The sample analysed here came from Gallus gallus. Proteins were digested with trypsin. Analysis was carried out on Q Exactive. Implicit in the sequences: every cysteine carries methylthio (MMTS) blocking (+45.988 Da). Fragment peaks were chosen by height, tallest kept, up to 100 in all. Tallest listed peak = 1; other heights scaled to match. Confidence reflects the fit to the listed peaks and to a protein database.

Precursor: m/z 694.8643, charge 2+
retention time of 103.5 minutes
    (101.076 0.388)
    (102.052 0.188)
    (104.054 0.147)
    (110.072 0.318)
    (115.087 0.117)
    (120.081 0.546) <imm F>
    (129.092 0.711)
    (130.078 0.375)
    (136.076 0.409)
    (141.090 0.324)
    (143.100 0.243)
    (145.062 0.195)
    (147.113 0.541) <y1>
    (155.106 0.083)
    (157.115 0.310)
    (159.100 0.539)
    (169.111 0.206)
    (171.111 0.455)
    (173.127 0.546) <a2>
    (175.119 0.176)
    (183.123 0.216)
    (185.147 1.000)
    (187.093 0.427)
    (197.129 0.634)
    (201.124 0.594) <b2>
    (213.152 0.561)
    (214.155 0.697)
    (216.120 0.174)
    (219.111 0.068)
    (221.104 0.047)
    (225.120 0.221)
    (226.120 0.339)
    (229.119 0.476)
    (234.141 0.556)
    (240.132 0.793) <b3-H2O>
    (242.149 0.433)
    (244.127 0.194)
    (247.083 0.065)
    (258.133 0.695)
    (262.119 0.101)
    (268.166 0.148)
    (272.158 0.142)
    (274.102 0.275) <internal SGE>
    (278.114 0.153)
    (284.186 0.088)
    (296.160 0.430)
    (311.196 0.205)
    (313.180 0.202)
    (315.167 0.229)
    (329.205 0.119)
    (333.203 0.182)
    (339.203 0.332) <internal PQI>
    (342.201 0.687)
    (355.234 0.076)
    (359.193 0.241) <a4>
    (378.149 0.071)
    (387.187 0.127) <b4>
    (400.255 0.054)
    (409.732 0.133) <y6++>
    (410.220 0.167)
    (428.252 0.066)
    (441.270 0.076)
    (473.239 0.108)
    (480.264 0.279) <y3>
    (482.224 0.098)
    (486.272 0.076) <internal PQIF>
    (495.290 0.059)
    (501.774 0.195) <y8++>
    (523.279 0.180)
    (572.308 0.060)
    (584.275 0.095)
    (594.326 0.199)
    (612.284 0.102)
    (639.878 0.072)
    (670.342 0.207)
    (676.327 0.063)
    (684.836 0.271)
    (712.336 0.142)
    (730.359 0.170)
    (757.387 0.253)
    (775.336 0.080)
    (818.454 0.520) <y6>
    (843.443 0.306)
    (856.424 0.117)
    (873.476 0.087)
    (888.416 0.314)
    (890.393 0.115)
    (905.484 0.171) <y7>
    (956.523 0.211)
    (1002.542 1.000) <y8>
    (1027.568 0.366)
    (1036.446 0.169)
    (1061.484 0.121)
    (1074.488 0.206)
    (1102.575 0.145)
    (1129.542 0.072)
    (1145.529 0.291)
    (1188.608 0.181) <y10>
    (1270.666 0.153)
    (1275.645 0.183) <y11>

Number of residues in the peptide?
The peptide is 12 residues long.

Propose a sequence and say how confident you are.
ISGEPSPQIFWK - confident, 99%

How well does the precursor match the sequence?
Compared with the calculated m/z (694.8641), the error amounts to +0.3 ppm.

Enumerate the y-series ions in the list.
y1, y3, y6, y7, y8, y10 and y11.